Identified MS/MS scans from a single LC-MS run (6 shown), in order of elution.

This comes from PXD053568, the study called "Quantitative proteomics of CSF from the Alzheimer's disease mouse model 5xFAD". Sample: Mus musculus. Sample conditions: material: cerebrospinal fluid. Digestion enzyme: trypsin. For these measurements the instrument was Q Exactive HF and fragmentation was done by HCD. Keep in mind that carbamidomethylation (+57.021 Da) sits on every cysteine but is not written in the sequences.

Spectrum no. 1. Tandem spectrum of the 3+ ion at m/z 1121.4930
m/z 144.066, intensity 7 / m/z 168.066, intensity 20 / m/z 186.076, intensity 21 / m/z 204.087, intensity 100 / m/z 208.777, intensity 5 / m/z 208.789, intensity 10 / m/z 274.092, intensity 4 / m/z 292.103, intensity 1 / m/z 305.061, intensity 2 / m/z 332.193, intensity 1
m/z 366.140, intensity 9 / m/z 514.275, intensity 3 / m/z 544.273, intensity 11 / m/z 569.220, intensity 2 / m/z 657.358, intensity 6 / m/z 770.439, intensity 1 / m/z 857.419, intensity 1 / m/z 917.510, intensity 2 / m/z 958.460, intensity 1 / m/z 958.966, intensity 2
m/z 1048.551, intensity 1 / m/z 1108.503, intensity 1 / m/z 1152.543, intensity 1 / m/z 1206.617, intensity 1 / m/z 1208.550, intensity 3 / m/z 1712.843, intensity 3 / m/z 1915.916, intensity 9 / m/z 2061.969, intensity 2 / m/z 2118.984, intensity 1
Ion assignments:
| m/z | ion |
|---|---|
| 332.19 | y3 +QGK |
| 544.27 | y5 +PD |
| 657.36 | y6 +L |
| 770.44 | y7 +I |
| 917.51 | y8 +F |
| 1048.55 | y9 +M |
| 1206.62 | y11 +SA |
| 1152.54 | b11-NH3 |
| 144.07 | oxonium HexNAc fragment |
| 168.07 | oxonium HexNAc-2H2O |
| 186.08 | oxonium HexNAc-H2O |
| 204.09 | oxonium HexNAc |
| 366.14 | oxonium HexHexNAc |
| 958.46 | Y1^2 |
| 1712.84 | Y0 |
| 1915.92 | Y1 |
| 2061.97 | Y1+Fuc |
| 2118.98 | Y2 |
| 958.97 | Y1^2 isotope |
Match: YTGNASAMFILPDQGK with an N-glycan of about 1648 Da, composition not settled, taking the precursor as the M+2 isotope peak (0.90)

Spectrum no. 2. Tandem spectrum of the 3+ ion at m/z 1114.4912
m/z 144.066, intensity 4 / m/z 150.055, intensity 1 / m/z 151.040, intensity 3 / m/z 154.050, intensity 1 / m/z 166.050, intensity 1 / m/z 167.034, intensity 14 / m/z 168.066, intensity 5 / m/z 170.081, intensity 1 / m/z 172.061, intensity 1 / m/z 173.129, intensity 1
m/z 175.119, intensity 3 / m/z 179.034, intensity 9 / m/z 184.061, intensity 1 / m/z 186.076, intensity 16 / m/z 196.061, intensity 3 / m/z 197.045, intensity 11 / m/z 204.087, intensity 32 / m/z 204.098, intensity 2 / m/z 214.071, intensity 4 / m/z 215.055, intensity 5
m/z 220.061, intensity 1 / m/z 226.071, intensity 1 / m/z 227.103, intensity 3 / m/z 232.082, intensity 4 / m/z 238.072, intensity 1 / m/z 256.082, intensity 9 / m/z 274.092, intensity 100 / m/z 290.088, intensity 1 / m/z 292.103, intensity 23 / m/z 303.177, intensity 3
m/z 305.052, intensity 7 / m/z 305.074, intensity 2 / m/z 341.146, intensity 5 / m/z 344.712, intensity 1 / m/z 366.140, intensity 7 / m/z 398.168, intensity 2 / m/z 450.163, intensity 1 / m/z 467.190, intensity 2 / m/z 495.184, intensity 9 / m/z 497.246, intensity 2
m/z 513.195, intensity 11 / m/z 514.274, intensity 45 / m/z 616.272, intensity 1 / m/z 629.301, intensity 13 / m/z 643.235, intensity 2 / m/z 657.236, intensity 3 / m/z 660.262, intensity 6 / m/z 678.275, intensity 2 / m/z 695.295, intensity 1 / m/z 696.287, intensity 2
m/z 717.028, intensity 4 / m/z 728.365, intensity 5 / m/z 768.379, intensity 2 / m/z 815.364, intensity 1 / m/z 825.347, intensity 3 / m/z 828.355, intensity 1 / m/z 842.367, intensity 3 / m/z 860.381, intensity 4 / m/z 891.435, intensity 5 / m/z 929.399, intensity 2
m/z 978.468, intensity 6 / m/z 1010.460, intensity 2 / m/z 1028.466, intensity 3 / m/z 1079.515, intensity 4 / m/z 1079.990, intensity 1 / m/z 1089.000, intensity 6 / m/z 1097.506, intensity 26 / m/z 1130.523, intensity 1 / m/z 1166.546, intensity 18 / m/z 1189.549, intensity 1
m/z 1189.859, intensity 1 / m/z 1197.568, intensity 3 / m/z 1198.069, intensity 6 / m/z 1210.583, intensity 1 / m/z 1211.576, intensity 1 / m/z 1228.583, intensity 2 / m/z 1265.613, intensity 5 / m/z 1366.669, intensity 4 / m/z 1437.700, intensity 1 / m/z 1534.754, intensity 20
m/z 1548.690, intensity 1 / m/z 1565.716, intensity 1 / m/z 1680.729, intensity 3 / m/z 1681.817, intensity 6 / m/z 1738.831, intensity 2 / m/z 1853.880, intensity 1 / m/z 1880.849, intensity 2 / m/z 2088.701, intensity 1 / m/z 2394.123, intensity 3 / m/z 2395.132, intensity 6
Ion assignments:
| m/z | ion |
|---|---|
| 175.12 | y1 +R |
| 303.18 | y2 +Q |
| 514.27 | y4 +PN |
| 629.30 | y5 +D |
| 728.37 | y6 +V |
| 891.44 | y7 +Y |
| 978.47 | y8 +S |
| 1079.52 | y9 +T |
| 1166.55 | y10 +S |
| 1265.61 | y11 +V |
| 1366.67 | y12 +T |
| 1437.70 | y13 +A |
| 1534.75 | y14 +P |
| 1681.82 | y15 +F |
| 1853.88 | y17 +GD |
| 1097.51 | y20^2 +PEN |
| 860.38 | b8 |
| 1028.47 | b10 +PA |
| 1228.58 | b12 +TV |
| 1880.85 | b18 |
| 497.25 | y4-NH3 |
| 1089.00 | y20-NH3^2 |
| 695.30 | b7-H2O |
| 696.29 | b7-NH3 |
| 842.37 | b8-H2O |
| 1010.46 | b10-H2O |
| 1210.58 | b12-H2O |
| 173.13 | a2 |
| 144.07 | oxonium HexNAc fragment |
| 168.07 | oxonium HexNAc-2H2O |
| 186.08 | oxonium HexNAc-H2O |
| 204.09 | oxonium HexNAc |
| 274.09 | oxonium NeuAc-H2O |
| 292.10 | oxonium NeuAc |
| 366.14 | oxonium HexHexNAc |
| 657.24 | oxonium HexHexNAcNeuAc |
| 1197.57 | Y0^2 |
| 2394.12 | Y0 |
| 227.10 | PE internal |
| 341.15 | PEN internal |
| 398.17 | PENG internal |
| 513.20 | PENGD internal |
| 660.26 | PENGDF internal |
| 1198.07 | Y0^2 isotope |
| 1211.58 | b12-H2O isotope |
| 2395.13 | Y0 isotope |
Match: SLPENGDFPATVSTSYVDPNQR with O-linked sugar of composition HexNAc1Hex1NeuAc2 (+947.323 Da) (unlocalised) (0.90)

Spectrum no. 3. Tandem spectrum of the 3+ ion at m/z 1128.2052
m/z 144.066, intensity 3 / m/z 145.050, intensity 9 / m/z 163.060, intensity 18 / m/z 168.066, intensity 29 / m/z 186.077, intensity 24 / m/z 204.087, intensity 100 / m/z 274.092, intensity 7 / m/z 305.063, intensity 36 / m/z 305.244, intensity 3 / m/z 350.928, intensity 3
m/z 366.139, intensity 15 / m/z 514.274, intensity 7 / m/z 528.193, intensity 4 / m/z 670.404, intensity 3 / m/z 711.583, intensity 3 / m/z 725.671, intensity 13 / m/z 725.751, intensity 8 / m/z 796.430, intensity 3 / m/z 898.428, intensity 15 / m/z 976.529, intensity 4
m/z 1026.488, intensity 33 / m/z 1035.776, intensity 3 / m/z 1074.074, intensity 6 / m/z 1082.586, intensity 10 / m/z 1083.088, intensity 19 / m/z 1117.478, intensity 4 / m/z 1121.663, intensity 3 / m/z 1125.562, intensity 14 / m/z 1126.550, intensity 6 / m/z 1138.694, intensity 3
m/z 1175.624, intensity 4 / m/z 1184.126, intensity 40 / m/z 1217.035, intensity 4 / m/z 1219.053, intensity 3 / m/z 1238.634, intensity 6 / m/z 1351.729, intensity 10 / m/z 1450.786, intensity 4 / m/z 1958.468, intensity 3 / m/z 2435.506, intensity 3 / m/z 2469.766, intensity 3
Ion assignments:
| m/z | ion |
|---|---|
| 898.43 | y8 |
| 1026.49 | y10 +GA |
| 1125.56 | y11 +V |
| 1238.63 | y12 +L |
| 1351.73 | y13 +L |
| 1450.79 | y14 +V |
| 1138.69 | b11 |
| 796.43 | b8-NH3 |
| 1121.66 | b11-NH3 |
| 144.07 | oxonium HexNAc fragment |
| 168.07 | oxonium HexNAc-2H2O |
| 186.08 | oxonium HexNAc-H2O |
| 204.09 | oxonium HexNAc |
| 366.14 | oxonium HexHexNAc |
| 528.19 | oxonium Hex2HexNAc |
| 1082.59 | Y0^2 |
| 1184.13 | Y1^2 |
| 1083.09 | Y0^2 isotope |
Match: VN[Glycan:HexNAc2Hex5]GTLTQVLLVGAPTHDDVSK at M+2 (0.90)
PTMs: an N-glycan of composition HexNAc2Hex5 on N2
Source protein: Phosphatidylinositol-glycan-specific phospholipase D (Gpld1, O70362)
Residues whose order the peaks leave open: V1-Q7, G12-A13, P14-K21

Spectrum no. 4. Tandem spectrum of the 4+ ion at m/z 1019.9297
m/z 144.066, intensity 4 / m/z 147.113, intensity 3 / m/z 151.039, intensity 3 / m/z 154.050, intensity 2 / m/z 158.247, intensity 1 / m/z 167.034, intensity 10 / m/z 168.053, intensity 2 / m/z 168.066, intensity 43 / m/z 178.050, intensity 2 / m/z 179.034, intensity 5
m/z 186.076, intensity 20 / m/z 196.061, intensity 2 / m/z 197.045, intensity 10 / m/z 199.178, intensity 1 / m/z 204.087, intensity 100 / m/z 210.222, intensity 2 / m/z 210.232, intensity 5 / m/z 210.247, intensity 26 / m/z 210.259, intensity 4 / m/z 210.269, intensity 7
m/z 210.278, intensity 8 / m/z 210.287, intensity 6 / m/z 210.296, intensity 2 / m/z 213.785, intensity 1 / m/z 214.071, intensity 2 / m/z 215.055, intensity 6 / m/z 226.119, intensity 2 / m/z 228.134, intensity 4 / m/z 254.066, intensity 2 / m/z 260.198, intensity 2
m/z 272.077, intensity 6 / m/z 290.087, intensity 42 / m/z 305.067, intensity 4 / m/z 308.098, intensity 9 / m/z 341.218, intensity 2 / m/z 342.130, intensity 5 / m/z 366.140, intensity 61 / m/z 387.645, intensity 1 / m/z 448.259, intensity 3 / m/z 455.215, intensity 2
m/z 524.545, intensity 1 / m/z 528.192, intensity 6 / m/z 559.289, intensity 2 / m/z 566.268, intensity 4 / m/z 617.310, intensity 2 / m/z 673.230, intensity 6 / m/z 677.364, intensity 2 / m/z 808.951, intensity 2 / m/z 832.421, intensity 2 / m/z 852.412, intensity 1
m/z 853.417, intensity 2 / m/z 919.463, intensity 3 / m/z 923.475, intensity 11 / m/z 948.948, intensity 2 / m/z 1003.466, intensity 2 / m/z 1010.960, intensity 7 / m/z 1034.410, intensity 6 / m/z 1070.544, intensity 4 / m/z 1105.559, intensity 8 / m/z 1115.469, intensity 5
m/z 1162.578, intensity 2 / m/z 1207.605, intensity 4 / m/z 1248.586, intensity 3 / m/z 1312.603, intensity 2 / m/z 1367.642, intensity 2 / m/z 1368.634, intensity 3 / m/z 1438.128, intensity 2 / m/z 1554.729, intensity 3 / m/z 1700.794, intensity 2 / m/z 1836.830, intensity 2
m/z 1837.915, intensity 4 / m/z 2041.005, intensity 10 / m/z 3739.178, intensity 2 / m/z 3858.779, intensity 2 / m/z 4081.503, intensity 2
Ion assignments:
| m/z | ion |
|---|---|
| 147.11 | y1 +K |
| 260.20 | y2 +I |
| 448.26 | y4 +GM |
| 677.36 | y6 +TQ |
| 1105.56 | y10 |
| 228.13 | b2 +NL |
| 341.22 | b3 +I |
| 832.42 | b7 |
| 919.46 | b8 +S |
| 559.29 | y5-NH3 |
| 144.07 | oxonium HexNAc fragment |
| 168.07 | oxonium HexNAc-2H2O |
| 186.08 | oxonium HexNAc-H2O |
| 204.09 | oxonium HexNAc |
| 290.09 | oxonium NeuGc-H2O |
| 308.10 | oxonium NeuGc |
| 366.14 | oxonium HexHexNAc |
| 528.19 | oxonium Hex2HexNAc |
| 1837.92 | Y0 |
| 2041.01 | Y1 |
Match: NLINDYVSN[Glycan:HexNAc4Hex5NeuGc2]QTQGMIK at M+2 (0.90)
PTMs: an N-glycan of composition HexNAc4Hex5NeuGc2 on N9
Source protein: Serine protease inhibitor A3K (Serpina3k, P07759)
Residues whose order the peaks leave open: N1-L2, N4-Y6, N9-Q10, T11-Q12, G13-M14

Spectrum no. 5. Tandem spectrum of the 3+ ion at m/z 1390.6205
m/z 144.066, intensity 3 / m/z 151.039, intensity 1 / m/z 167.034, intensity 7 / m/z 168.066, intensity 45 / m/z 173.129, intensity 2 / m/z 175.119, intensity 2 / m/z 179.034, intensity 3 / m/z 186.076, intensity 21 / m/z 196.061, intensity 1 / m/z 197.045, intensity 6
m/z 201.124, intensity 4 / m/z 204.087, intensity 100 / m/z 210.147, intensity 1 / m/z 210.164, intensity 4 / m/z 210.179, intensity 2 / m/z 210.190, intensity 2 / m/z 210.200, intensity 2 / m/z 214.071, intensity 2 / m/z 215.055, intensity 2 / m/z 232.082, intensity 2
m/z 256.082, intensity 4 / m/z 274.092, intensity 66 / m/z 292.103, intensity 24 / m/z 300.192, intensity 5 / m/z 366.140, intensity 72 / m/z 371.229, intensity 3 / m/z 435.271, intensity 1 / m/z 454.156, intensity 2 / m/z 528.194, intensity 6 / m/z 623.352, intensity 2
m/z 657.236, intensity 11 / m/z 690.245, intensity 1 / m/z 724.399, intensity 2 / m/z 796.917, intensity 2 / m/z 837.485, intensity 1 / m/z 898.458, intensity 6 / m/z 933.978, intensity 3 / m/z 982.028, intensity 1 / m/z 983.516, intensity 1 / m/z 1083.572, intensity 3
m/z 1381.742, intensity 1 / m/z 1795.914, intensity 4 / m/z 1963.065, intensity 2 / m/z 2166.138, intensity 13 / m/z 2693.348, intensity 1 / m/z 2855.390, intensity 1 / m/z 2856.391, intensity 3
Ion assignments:
| m/z | ion |
|---|---|
| 175.12 | y1 +R |
| 435.27 | y3 +FL |
| 623.35 | y5 +ST |
| 724.40 | y6 +T |
| 837.49 | y7 +L |
| 796.92 | y15^2 |
| 201.12 | b2 +TV |
| 300.19 | b3 +V |
| 371.23 | b4 +A |
| 173.13 | a2 |
| 144.07 | oxonium HexNAc fragment |
| 168.07 | oxonium HexNAc-2H2O |
| 186.08 | oxonium HexNAc-H2O |
| 204.09 | oxonium HexNAc |
| 274.09 | oxonium NeuAc-H2O |
| 292.10 | oxonium NeuAc |
| 366.14 | oxonium HexHexNAc |
| 528.19 | oxonium Hex2HexNAc |
| 657.24 | oxonium HexHexNAcNeuAc |
| 982.03 | Y0^2 |
| 1083.57 | Y1^2 |
| 1963.07 | Y0 |
| 2166.14 | Y1 |
| 2855.39 | Y5 |
| 2856.39 | Y5 isotope |
Match: TVVAPSTEGGLN[Glycan:HexNAc4Hex5NeuAc2]LTSTFLR at M+2 (0.90)
PTMs: an N-glycan of composition HexNAc4Hex5NeuAc2 on N12
Source protein: Prostaglandin-H2 D-isomerase (Ptgds, O09114)
Residues whose order the peaks leave open: T1-V2, P5-N12, S15-T16, F17-L18

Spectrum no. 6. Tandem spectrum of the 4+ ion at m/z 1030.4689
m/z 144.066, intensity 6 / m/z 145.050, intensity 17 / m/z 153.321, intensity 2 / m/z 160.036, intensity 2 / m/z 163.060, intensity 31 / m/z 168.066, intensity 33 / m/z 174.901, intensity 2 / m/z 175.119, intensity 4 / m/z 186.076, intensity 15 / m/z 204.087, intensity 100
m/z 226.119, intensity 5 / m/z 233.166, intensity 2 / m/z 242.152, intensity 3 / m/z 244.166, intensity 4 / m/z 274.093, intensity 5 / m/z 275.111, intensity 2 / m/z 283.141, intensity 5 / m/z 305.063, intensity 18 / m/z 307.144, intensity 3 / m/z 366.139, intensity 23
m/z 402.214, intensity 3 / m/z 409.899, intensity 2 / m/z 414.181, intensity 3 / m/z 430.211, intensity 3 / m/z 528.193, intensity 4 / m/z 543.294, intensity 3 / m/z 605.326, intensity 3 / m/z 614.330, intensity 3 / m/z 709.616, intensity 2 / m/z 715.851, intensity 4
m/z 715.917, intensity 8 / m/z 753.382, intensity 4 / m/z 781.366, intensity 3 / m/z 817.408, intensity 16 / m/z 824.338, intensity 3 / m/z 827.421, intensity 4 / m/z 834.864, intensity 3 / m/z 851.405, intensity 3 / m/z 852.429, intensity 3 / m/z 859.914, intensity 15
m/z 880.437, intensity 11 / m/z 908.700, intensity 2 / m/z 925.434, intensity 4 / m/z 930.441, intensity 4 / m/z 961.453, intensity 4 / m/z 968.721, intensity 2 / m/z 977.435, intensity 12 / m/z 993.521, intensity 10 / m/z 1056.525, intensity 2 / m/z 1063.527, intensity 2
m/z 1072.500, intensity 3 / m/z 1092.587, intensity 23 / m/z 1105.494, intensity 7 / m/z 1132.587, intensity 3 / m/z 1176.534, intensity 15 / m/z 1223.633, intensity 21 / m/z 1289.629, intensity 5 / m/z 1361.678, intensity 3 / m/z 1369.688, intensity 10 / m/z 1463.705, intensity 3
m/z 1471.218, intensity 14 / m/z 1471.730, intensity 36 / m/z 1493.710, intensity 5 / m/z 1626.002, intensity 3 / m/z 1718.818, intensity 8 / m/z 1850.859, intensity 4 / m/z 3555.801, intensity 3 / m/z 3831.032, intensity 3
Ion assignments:
| m/z | ion |
|---|---|
| 175.12 | y1 +R |
| 614.33 | y5 |
| 430.21 | b4 |
| 781.37 | b7 +DVH |
| 880.44 | b8 +V |
| 993.52 | b9 +L |
| 1092.59 | b10 +V |
| 1223.63 | b11 +M |
| 753.38 | b14^2 +PQG |
| 144.07 | oxonium HexNAc fragment |
| 168.07 | oxonium HexNAc-2H2O |
| 186.08 | oxonium HexNAc-H2O |
| 204.09 | oxonium HexNAc |
| 366.14 | oxonium HexHexNAc |
| 528.19 | oxonium Hex2HexNAc |
| 1369.69 | Y0^2 |
| 1471.22 | Y1^2 |
| 226.12 | PQ internal |
| 283.14 | PQG internal |
| 414.18 | MPQG internal |
| 543.29 | PQGFI internal |
| 1471.73 | Y1^2 isotope |
Match: GIMQDVHVLVMPQGFIAQCPDLN[Glycan:HexNAc2Hex6]R at M+2 (0.90)
PTMs: an N-glycan of composition HexNAc2Hex6 on N23
Source protein: Protein kinase C-binding protein NELL2 (Nell2, Q61220)
Residues whose order the peaks leave open: G1-Q4, D5-H7, P12-G14, F15-C19, P20-N23